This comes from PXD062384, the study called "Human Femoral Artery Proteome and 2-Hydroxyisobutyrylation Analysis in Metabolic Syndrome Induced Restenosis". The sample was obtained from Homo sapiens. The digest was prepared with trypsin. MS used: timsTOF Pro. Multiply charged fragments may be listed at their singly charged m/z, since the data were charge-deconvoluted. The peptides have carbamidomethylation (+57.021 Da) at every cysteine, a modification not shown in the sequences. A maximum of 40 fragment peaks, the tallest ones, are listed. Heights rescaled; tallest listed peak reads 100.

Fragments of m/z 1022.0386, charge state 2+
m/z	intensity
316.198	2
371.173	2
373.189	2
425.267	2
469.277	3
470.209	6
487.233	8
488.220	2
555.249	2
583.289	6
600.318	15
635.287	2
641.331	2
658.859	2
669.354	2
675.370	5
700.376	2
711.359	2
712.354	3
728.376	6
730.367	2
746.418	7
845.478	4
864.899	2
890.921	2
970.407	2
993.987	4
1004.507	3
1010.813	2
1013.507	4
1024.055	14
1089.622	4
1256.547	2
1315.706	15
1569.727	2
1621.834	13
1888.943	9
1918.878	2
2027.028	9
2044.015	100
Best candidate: VAMANIQPQ[+0.9840]MLVAGATSIAR
Posterior probability: 0.85
Alternatives: none of these (0.15)
Mods: deamidation on Q9
Formula: C87H151N25O27S2
Theoretical neutral mass: 2042.0653 Da
Precursor mass error: -1.3 ppm
Protein: Vinculin (VCL, P18206)
Position in protein: 739-758
Protein's organism: Homo sapiens
Stretches of unproven order: V1-A4, P8-Q9, M10-L11, G14-R20
Peaks accounted for: b6 at 600.318, y13 at 1315.706, b5 at 487.233, y8 at 746.418, b5-NH3 at 470.209, b6-NH3 at 583.289, b7 at 728.376, y7 at 675.370, y9 at 845.478, y11 at 1089.622, b4 at 373.189, b7-NH3 at 711.359, int. PQ[+0.9840]MLVA at 641.331